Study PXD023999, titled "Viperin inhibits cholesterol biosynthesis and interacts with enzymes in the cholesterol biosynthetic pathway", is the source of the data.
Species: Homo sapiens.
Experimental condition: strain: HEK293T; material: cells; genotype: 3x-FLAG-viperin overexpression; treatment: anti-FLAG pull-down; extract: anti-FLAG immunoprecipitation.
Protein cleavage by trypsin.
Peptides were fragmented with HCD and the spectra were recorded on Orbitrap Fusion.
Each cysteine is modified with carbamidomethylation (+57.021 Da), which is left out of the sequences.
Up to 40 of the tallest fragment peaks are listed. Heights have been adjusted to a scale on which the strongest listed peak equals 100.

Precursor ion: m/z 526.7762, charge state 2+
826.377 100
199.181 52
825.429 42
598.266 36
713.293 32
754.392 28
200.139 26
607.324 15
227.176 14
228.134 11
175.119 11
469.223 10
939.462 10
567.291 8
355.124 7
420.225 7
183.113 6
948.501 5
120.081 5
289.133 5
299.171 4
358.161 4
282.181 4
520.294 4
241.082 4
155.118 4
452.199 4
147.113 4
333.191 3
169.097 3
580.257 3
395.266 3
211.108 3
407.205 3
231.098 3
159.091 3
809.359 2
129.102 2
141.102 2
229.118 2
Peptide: LILDEYMR (confidence 0.99)
Modified residues: none
Theoretical neutral mass: 1051.5372 Da
Bonds covered: 6 of 7
From protein: S-adenosylmethionine-dependent nucleotide dehydratase RSAD2 (RSAD2, Q8WXG1)
Organism: Homo sapiens
Peptide ends: one end was not made by the enzyme
Marked peaks:
826.377 100 "y6+"
199.181 52 "a2+"
825.429 42 "unassigned"
598.266 36 "y4+"
713.293 32 "y5+"
754.392 28 "unassigned"
200.139 26 "unassigned"
607.324 15 "unassigned"
227.176 14 "b2+"
228.134 11 "unassigned"
175.119 11 "y1+"
469.223 10 "y3+"
939.462 10 "y7+"
567.291 8 "unassigned"
355.124 7 "unassigned"
420.225 7 "unassigned"
183.113 6 "unassigned"
948.501 5 "unassigned"
120.081 5 "unassigned"
289.133 5 "y2-NH3+"
299.171 4 "unassigned"
358.161 4 "int LDE"
282.181 4 "unassigned"
520.294 4 "unassigned"
241.082 4 "unassigned"
155.118 4 "unassigned"
452.199 4 "y3-NH3+"
147.113 4 "unassigned"
333.191 3 "unassigned"
169.097 3 "unassigned"
580.257 3 "y4-H2O+"
395.266 3 "unassigned"
211.108 3 "unassigned"
407.205 3 "unassigned"
231.098 3 "unassigned"
159.091 3 "unassigned"
809.359 2 "y6-NH3+"
129.102 2 "unassigned"
141.102 2 "unassigned"
229.118 2 "int LD"